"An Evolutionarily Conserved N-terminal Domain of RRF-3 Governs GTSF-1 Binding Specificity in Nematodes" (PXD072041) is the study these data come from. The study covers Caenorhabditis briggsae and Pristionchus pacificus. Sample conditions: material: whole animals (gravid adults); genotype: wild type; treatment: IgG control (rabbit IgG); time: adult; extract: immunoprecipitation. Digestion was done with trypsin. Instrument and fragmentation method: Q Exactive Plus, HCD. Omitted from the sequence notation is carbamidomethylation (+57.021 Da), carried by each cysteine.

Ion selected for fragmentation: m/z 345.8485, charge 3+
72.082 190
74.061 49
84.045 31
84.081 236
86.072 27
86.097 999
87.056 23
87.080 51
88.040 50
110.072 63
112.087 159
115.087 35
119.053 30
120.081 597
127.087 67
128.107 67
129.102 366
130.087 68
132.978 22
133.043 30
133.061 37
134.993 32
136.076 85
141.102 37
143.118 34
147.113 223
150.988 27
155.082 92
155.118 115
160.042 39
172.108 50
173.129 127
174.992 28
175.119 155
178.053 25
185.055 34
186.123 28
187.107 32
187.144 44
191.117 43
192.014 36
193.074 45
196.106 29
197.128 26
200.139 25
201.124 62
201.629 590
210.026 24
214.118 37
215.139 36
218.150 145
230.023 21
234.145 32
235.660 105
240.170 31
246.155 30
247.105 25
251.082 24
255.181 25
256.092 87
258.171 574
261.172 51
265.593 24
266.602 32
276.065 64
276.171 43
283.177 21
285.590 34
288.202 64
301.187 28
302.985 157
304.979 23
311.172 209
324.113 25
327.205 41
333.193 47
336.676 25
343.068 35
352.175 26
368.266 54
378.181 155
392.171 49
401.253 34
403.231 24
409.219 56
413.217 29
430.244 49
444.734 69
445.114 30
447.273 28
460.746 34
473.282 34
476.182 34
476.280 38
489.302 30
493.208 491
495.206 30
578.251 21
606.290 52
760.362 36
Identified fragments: 74.061 y1 2+, 84.081 imm K-NH3, 86.097 imm L/I, 88.040 imm D, 120.081 imm F, 129.102 y1-H2O, 130.087 y1-NH3, 133.043 imm C(cam), 147.113 y1, 200.139 y2-H2O, 201.124 y2-NH3, 218.150 y2, 247.105 y4 2+, 276.171 b2, 283.177 KGP internal, 333.193 b3, 352.175 y6 2+, 378.181 y3, 413.217 b4-NH3, 430.244 b4, 444.734 y8 2+, 476.182 y4-NH3, 493.208 y4, 606.290 y5, 760.362 y7
Peptide call: FKGPIDCAK
Match confidence: very strong, 99%
Formula: C46H74N12O13S
Theoretical neutral mass: 1034.5219 Da
Mass error: +1.7 ppm
Explained intensity: 45%
Cleavages seen: 8 of 8
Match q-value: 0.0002
From protein: Citrate transport protein (WBGene00114954, A0A454XVN8)
Position in protein: 65-73
Species: Pristionchus pacificus
Observed mass: 1034.524 Da
Order not shown by the fragments: none